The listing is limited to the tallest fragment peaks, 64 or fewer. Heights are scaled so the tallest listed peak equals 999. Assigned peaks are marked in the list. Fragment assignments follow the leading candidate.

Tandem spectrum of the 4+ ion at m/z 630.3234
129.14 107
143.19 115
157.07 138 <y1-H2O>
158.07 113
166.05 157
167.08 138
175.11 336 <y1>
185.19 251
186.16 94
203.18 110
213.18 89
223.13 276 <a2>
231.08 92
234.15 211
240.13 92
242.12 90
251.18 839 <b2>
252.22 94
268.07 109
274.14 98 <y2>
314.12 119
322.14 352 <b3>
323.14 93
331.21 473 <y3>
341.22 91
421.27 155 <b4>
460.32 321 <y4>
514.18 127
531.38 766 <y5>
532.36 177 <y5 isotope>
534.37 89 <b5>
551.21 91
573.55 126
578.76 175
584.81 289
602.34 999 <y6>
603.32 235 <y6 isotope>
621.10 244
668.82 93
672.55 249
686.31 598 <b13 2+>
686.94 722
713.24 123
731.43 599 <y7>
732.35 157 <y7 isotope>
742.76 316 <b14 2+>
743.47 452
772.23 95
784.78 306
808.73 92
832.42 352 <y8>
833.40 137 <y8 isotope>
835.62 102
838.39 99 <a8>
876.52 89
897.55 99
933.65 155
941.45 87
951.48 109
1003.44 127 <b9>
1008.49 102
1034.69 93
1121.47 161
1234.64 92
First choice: LHAVLDNCHPSAILTTTEAAEGVR - 99%
Mods: none | Molecular formula: C107H176N32O36S | Protein match: Long-chain-fatty-acid--AMP ligase FadD32 (fadD32, A0R618) | Location: 119-142 | Taxon: Mycolicibacterium smegmatis | Stretches of unproven order: L1-H2, D6-H9, P10-I13

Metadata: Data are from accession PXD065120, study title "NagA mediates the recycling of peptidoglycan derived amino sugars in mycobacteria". Biological source: Mycolicibacterium smegmatis. Experimental condition: material: whole cells; medium: Middlebrook 7H9; time: mid-exponential phase (OD600 0.8); genotype: wild type. The proteins were cleaved with trypsin. Measurements were performed with Orbitrap Fusion as the instrument. Fragment m/z values are accurate only to about 0.5.